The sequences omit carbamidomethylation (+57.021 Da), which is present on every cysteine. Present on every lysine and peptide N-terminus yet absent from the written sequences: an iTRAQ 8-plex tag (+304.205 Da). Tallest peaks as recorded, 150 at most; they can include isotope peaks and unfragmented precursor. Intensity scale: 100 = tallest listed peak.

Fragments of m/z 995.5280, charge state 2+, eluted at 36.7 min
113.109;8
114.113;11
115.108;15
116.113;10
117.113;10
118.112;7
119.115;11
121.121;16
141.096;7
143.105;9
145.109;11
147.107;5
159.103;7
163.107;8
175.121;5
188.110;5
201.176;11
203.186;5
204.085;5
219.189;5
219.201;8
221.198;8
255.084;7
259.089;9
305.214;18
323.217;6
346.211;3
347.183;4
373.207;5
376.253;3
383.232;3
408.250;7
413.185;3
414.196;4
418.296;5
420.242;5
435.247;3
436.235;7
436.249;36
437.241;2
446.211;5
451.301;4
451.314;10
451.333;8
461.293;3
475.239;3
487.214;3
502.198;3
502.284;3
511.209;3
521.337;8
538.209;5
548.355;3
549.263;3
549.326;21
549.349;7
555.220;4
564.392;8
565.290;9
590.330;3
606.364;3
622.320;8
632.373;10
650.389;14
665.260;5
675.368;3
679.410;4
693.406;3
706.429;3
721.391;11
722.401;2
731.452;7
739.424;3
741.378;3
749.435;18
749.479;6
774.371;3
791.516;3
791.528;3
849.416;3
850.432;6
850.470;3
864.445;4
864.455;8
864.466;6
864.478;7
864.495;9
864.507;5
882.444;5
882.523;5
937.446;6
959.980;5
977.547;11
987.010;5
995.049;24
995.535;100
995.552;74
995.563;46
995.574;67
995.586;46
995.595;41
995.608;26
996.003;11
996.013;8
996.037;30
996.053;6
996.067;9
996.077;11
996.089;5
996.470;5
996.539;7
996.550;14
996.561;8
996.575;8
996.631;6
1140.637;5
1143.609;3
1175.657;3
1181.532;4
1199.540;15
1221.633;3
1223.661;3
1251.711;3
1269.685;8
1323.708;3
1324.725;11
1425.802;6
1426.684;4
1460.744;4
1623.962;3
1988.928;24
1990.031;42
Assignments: 451.31 y1, 564.39 y2, 791.53 y4, 1140.64 y7, 1269.69 y8, 1425.80 y10, 436.25 b1, 565.29 b2, 622.32 b3, 721.39 b4, 850.43 b5, 937.45 b6, 1199.54 b8, 1426.68 b10, 1251.71 y8-H2O, 1181.53 b8-H2O, 408.25 a1, 987.01 precursor-NH3^2+, 995.54 precursor^2+, 305.21 cleaved tag, 113.11 reporter, 114.11 reporter, 115.11 reporter, 116.11 reporter, 117.11 reporter, 118.11 reporter, 119.12 reporter, 121.12 reporter, 722.40 b4 isotope
ID: MEGVESFDINLK (0.99)
Modified residues: only the fixed ones | Precursor error: -14.5 ppm | Intensity explained: 27% | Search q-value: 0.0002

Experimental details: The sample material stems from Arachis hypogaea. Sample details: run type: fraction series; material: shell; extract: high-pH reversed-phase peptide fraction; itraq channels: mixed treatment conditions. The digest was prepared with trypsin. The instrument used was TripleTOF 5600.